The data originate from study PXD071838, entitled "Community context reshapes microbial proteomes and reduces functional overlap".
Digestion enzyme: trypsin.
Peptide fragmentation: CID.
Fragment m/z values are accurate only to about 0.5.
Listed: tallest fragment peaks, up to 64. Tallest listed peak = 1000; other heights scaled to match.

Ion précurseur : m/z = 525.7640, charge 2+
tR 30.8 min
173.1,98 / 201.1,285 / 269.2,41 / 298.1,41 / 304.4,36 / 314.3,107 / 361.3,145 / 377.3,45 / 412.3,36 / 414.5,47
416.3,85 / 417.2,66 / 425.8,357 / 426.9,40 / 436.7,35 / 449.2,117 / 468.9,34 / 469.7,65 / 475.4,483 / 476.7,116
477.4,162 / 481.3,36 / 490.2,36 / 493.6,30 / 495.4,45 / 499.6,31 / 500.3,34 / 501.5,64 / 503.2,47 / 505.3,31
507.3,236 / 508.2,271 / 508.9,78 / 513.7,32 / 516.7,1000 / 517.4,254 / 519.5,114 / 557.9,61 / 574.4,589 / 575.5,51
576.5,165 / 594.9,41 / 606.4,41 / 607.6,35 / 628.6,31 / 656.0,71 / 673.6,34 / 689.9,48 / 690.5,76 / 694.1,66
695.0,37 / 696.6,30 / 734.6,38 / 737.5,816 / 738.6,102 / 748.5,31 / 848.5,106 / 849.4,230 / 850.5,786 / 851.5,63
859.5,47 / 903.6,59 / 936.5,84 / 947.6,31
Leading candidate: AELYVNGER 0.99
Modified residues: none | Calculated mass: 1049.5142 Da | Protein: Beta-galactosidase (SAMN02745229_03263, A0A1M6C3T4) | Position in protein: 605-613 | Neutral mass: 1049.513 Da
Assignments:
m/z 304.4: y2
m/z 361.3: y3
m/z 475.4: y4
m/z 574.4: y5
m/z 737.5: y6
m/z 850.5: y7
m/z 425.8: y7^2
m/z 314.3: b3
m/z 477.4: b4
m/z 576.5: b5
m/z 690.5: b6
m/z 859.5: b8-NH3
m/z 848.5: a8
m/z 516.7: precursor-H2O^2
m/z 575.5: y5 M+1
m/z 738.6: y6 M+1
m/z 851.5: y7 M+1